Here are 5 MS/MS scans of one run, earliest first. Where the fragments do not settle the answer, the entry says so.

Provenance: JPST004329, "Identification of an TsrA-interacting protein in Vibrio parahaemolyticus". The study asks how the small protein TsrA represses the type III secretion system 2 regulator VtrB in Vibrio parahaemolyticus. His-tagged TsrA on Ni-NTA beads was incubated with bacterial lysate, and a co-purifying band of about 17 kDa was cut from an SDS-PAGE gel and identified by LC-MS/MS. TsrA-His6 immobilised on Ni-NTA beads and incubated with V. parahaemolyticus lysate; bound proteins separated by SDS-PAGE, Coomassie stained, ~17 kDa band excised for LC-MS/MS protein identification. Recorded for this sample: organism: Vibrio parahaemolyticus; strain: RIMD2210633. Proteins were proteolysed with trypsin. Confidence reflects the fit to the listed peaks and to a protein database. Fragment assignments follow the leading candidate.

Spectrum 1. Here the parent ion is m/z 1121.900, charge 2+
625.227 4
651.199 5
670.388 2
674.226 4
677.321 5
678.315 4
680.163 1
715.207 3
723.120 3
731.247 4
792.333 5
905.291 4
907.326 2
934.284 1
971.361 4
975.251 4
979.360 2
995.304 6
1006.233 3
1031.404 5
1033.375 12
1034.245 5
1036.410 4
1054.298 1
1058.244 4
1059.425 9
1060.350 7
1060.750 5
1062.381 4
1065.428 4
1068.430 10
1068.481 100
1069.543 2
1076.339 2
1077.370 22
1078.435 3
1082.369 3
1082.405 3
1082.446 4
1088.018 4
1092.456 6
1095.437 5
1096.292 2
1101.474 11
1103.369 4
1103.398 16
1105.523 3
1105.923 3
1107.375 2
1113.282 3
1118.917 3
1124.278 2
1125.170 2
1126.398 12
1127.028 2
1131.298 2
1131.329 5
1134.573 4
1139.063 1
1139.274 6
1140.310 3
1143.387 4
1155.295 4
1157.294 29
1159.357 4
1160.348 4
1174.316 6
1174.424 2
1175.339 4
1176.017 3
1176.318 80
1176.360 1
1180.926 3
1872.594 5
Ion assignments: none made
Leading candidate: unknown

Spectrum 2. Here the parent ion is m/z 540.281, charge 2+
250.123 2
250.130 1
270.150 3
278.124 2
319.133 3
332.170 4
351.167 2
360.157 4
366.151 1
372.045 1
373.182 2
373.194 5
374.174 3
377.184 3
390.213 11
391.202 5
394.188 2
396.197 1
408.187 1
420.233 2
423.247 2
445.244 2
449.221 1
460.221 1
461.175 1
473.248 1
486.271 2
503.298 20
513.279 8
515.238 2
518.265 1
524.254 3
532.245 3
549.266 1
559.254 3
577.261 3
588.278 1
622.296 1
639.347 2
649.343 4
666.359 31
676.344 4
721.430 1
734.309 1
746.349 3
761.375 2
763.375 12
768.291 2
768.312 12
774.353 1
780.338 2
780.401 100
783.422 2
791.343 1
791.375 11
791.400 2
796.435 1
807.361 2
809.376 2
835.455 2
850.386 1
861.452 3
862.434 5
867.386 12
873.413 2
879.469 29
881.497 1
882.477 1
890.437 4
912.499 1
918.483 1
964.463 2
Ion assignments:
y3	390.21
y4	503.30
y5	666.36
y6	780.40
y7	879.47
b5	577.26
y3-NH3	373.18
y4-NH3	486.27
y6-NH3	763.38
y7-H2O	861.45
y7-NH3	862.43
b5-H2O	559.25
a5	549.27
int(VNY)	377.18
Leading candidate: EAVNYISQR (probable, 95%)

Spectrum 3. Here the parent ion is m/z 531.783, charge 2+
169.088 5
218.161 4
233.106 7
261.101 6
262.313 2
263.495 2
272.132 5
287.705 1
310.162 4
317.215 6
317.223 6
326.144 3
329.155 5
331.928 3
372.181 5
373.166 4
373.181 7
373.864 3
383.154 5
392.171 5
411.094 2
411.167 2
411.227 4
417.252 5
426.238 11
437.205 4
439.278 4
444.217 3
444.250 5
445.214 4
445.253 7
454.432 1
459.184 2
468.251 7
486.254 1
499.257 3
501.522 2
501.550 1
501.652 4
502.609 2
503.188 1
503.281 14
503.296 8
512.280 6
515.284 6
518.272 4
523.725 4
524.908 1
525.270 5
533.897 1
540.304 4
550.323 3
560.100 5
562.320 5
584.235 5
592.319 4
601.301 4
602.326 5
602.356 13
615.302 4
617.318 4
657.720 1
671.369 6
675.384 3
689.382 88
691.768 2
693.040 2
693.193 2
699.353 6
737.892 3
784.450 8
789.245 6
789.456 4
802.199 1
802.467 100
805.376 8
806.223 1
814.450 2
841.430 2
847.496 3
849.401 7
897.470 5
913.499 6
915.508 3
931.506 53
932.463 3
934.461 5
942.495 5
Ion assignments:
y3	317.22
y5	503.28
y6	602.36
y7	689.38
y8	802.47
y9	931.51
y5-NH3	486.25
y7-H2O	671.37
y8-H2O	784.45
y9-H2O	913.50
Leading candidate: MEISVGEVAK (secure, 98%)

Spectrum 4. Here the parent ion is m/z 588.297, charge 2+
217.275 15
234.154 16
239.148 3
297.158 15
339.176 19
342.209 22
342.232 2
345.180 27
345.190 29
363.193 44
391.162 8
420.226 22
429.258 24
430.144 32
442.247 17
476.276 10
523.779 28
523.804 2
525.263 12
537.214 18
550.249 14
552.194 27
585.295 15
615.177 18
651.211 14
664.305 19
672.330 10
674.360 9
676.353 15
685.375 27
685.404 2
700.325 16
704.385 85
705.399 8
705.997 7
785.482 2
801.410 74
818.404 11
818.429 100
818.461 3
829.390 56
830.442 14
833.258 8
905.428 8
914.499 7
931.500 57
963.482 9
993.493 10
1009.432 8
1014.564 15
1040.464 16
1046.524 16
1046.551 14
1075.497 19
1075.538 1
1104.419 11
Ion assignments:
y3	363.19
y4	476.28
y6	704.39
y7	818.43
y8	931.50
y9	1046.52
y9(2+)	523.78
b6	700.33
y3-H2O	345.18
y7-NH3	801.41
y8-NH3	914.50
Leading candidate: EDLNDLLESK (probable, 90%)

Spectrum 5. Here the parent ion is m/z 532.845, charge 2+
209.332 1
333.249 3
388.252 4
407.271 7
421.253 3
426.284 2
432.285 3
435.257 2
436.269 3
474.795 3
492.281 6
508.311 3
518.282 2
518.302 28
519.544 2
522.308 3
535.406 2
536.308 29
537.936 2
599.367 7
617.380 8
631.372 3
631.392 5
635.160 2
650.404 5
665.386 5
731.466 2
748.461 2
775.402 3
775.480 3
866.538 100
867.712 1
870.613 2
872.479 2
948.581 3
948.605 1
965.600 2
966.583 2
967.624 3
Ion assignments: none made
Leading candidate: no peptide assigned